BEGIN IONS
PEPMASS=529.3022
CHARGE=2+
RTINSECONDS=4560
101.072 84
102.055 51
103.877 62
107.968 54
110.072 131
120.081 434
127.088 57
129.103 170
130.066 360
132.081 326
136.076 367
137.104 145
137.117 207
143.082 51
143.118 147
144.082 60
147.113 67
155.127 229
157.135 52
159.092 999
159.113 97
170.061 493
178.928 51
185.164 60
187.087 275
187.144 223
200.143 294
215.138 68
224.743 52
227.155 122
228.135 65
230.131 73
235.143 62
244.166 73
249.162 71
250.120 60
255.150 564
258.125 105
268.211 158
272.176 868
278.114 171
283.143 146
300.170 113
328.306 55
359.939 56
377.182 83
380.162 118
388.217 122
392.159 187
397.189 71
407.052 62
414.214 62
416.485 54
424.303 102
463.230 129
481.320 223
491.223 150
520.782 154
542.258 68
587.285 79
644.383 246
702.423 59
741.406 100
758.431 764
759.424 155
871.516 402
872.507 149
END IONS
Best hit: WLNYGGVIK(+8.01) (99%)
PTMs: a heavy SILAC label on K9 | Elemental formula: C45[13C]6H76N10[15N]2O12 | Bond coverage: 7 of 8 | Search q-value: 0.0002 | From protein: DNA primase small subunit (PRIM1, P49642) | Position in protein: 29-37 | Organism: Homo sapiens | Precursor neutral mass: 1056.590 Da | Residues the ladder does not order: G6-V7
Assignments:
y1	155.127
y2	268.211
y4	424.303
y5	481.320
y6	644.383
y7	758.431
y8	871.516
b2	300.170
b3	414.214
y1-H2O	137.117
y7-NH3	741.406
b3-NH3	397.189
a2	272.176
precursor-NH3^2	520.782
int(LN)	228.135
int(NY-CO)	250.120
int(NY)	278.114
int(YGGV)	377.182
int(NYGG)	392.159
Y immonium	136.076
W immonium	159.092

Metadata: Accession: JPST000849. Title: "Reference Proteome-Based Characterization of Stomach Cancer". The sample was obtained from Homo sapiens. Quantitative proteomic characterization of stomach (gastric) cancer cell lines using a SILAC-labelled reference proteome as an internal standard. Several gastric cancer cell lines (SNU-1, SNU-5, SNU-16, MKN-45, MKN-74) were analysed with replicates and peptide fractionation. Sample conditions: strain: SNU-1; material: cells; health: stomach cancer; fraction: fraction 7. Enzyme: trypsin. Run on Q Exactive, fragmented with HCD.